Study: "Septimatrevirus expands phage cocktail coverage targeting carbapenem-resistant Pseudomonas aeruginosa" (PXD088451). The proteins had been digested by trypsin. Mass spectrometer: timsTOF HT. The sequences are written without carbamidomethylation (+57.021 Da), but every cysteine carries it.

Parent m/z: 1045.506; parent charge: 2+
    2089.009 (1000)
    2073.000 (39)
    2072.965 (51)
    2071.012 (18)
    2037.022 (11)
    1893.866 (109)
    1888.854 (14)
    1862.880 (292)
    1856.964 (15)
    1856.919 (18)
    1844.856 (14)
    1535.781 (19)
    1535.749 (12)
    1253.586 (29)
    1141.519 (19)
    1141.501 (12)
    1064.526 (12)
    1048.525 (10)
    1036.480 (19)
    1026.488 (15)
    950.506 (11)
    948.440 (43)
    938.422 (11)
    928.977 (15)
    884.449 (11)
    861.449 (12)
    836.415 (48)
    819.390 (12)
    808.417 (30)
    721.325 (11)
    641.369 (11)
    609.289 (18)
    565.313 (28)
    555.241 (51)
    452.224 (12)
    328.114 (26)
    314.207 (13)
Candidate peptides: {"LNPDDPAILDSMGWINYR": 0.90}
Modifications: none
Formula: C93H140N24O29S
Theoretical neutral mass: 2088.9939 Da
Backbone bonds with an ion: 8 of 17
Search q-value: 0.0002
Observed mass: 2088.997 Da
Peak assignments: y16 (1862.880), b5 (555.241), b8 (836.415), y6 (808.417), y4 (565.313), int. PDD (328.114), precursor-H2O++ (1036.480), y13 (1535.781), int. PDDPAI (609.289), y8 (1026.488), y16-H2O (1844.856), y3 (452.224), b8-NH3 (819.390), b10 (1064.526), y9 (1141.501)